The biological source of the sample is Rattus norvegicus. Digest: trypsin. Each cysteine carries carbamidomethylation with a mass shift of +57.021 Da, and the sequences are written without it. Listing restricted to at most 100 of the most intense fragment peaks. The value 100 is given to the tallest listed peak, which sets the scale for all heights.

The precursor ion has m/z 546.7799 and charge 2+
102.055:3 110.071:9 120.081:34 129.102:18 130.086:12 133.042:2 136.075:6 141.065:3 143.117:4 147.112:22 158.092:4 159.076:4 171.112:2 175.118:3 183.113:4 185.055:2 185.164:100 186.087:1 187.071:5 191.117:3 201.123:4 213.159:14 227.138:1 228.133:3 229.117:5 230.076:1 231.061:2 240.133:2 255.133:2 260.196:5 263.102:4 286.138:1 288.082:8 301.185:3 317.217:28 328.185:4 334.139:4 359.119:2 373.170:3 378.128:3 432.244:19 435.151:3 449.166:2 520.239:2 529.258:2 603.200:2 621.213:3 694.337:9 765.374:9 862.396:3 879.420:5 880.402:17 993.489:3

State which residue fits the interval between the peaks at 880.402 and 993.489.
Here the gap is 113.087, a match for leucine or isoleucine (L/I) with its residue mass of 113.084.

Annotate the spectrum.
  147.112 y1
  260.196 y2
  317.217 y3
  432.244 y4
  694.337 y6
  765.374 y7
  880.402 y8
  993.489 y9
  213.159 b2
  328.185 b3
  129.102 y1-H2O
  130.086 y1-NH3
  862.396 y8-H2O
  185.164 a2
  143.117 internal GL-CO
  159.076 internal N[+0.9840]A-CO
  171.112 internal GL
  187.071 internal N[+0.9840]A
  201.123 internal IN[+0.9840]-CO
  229.117 internal IN[+0.9840]
  231.061 internal DD
  263.102 internal FD
  286.138 internal DGL
  288.082 internal DDG
  334.139 internal N[+0.9840]AF
  378.128 internal FDD
  435.151 internal FDDG
  449.166 internal N[+0.9840]AFD
  120.081 imm(F)

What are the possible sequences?
VIN[+0.9840]AFDDGLK
How sure: 99%

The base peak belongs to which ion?
Ion a2 is the peak at m/z 185.164: the first 2 residues (VI), charge 1+, minus CO.

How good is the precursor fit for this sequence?
The mass error is -4.2 ppm, as the calculated m/z is 546.7822.

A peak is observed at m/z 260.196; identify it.
The annotation at m/z 260.196 is y2, which stands for the last 2 residues (LK), charge 1+.

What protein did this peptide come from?
Globin a1 (Hbb-b1, Q62669), residues 68 to 77; number of other genes with the same peptide: 3.